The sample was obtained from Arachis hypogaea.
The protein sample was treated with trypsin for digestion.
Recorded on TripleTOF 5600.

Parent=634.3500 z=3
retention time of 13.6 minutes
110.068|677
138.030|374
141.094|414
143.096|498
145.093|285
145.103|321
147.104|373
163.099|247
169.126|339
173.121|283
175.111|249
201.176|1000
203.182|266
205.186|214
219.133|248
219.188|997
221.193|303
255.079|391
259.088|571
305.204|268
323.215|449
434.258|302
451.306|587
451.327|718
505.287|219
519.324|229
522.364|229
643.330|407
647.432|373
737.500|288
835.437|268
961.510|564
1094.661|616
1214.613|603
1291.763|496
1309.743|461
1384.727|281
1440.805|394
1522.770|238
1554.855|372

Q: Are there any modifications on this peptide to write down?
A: Yes, record an iTRAQ 8-plex tag on the N-terminus and an iTRAQ 8-plex tag on K1.

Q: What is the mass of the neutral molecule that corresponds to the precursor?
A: From (m/z − 1.00728) × 3 we get 1900.028 Da.

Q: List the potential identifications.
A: [iTRAQ8plex]-K[iTRAQ8plex]IEDGGTMNQSI [almost certain, 99%]

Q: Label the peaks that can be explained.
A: 219.13 = y2, 737.50 = b1, 1094.66 = b4, 1309.74 = b7, 1440.81 = b8, 1554.86 = b9, 1291.76 = b7-H2O

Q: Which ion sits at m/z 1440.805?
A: m/z 1440.805 is b8: the first 8 residues (KIEDGGTM), charge 1+.

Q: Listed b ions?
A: b1, b4, b7, b8 and b9.

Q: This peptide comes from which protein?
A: FYVE-type domain-containing protein (Ahy_A01g001773, A0A445EPE4), residues 279 to 290.

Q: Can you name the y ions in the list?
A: y2.